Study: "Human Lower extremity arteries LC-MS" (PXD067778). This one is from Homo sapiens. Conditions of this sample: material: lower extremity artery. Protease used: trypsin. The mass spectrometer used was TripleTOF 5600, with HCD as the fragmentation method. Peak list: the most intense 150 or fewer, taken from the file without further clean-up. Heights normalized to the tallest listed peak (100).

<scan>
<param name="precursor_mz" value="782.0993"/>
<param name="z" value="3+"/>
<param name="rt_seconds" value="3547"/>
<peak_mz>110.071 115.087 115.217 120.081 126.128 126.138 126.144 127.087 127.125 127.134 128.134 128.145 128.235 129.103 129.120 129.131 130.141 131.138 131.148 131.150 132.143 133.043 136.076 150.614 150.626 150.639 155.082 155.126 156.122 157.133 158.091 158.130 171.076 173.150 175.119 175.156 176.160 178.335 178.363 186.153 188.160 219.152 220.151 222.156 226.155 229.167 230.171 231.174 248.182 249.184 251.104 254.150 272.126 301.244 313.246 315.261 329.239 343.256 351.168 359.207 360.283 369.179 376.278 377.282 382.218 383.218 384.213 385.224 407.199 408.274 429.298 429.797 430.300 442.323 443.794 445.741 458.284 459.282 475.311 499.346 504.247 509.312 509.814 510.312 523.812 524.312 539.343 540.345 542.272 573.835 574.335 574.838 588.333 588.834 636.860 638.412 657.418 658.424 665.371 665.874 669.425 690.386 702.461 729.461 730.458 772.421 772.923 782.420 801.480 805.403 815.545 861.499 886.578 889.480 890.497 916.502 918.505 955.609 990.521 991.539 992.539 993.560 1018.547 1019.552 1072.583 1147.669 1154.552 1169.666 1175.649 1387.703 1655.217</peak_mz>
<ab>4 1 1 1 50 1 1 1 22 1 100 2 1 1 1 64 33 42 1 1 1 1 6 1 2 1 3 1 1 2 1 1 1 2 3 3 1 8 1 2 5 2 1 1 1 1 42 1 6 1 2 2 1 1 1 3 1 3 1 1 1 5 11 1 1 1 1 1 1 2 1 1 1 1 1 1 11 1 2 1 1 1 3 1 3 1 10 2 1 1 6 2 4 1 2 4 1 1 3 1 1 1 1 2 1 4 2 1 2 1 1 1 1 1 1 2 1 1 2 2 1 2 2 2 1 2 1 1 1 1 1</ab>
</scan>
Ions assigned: 126.128 -> tag reporter; 127.125 -> tag reporter; 127.134 -> tag reporter; 128.134 -> tag reporter; 129.131 -> tag reporter; 130.141 -> tag reporter; 131.138 -> tag reporter; 131.148 -> tag reporter; 131.150 -> tag reporter; 132.143 -> tag reporter M+1; 133.043 -> imm C(cam); 136.076 -> imm Y; 230.171 -> whole tag; 231.174 -> whole tag M+1; 254.150 -> int(PGV); 272.126 -> int(GVD); 315.261 -> a1; 343.256 -> b1; 369.179 -> int(PGVD); 376.278 -> y1; 377.282 -> y1 M+1; 408.274 -> b3^2; 443.794 -> b4^2; 458.284 -> b2; 523.812 -> b5^2; 524.312 -> b5^2 M+1; 539.343 -> y2; 540.345 -> y2 M+1; 588.333 -> b6^2; 588.834 -> b6^2 M+1; 636.860 -> b7^2; 638.412 -> y3; 665.371 -> b8^2; 665.874 -> b8^2 M+1; 772.421 -> b10^2; 772.923 -> b10^2 M+1; 801.480 -> y4; 815.545 -> b3; 886.578 -> b4; 916.502 -> y5; 1072.583 -> y7; 1147.669 -> a6; 1175.649 -> b6
Matches:
- [TMT6plex]-LDK[TMT6plex]AC[Carbamidomethyl]EPGVDYVYK[TMT6plex] | 99%
Modified residues: a TMT 6/10/11-plex tag on the N-terminus, a TMT 6/10/11-plex tag on K3, carbamidomethylation on C5 and a TMT 6/10/11-plex tag on K14
Theoretical neutral mass: 2343.2753 Da
Intensity explained: 77%
Precursor neutral mass: 2343.276 Da
Residues the ladder does not order: none